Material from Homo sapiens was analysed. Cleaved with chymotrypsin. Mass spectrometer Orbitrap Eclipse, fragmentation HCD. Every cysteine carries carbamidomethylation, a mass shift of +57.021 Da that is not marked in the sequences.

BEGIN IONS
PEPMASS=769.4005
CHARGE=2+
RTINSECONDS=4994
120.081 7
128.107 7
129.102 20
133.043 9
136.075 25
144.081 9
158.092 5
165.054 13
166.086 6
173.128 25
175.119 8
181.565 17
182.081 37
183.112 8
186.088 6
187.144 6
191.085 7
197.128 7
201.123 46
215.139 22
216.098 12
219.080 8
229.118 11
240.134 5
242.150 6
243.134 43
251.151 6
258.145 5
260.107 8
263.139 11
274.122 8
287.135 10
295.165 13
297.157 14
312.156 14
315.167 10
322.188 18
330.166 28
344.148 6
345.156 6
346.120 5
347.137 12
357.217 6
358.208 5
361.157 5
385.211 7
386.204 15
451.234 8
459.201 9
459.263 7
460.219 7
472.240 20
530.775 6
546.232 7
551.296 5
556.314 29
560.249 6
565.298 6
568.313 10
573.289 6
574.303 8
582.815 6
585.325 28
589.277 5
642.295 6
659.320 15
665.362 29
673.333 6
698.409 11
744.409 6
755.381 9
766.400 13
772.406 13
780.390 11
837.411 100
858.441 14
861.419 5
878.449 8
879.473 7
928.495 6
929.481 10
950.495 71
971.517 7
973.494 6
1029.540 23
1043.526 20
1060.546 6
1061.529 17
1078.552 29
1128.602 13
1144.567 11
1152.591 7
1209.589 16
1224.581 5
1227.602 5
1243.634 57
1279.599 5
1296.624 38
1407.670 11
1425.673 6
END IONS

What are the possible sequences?
VTNACLIKEVDIY (confidence 99%)

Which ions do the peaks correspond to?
{"b11": 1243.63, "b2": 201.12, "y1": 182.08, "a2": 173.13, "imm Y": 136.08, "b9": 1029.54, "internal KEVD": 472.24, "b4": 386.20, "b6": 659.32, "b3-H2O": 297.16, "y6": 766.40, "b7": 772.41, "y2": 295.17, "b10": 1128.60, "internal TNA": 287.14, "b3": 315.17, "imm C(cam)": 133.04, "internal NACL": 459.20, "b7-NH3": 755.38, "b2-H2O": 183.11, "y7": 879.47, "b5": 546.23, "y9": 1152.59, "internal ACL": 345.16, "b6-NH3": 642.30, "a7": 744.41, "internal EVD": 344.15, "internal NAC": 346.12, "a4": 358.21}

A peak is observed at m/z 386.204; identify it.
Peak at m/z 386.204, assigned b4: the first 4 residues (VTNA), charge 1+.

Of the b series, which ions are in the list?
b2, b3, b4, b5, b6, b7, b9, b10 and b11.

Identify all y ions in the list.
y1, y2, y6, y7 and y9.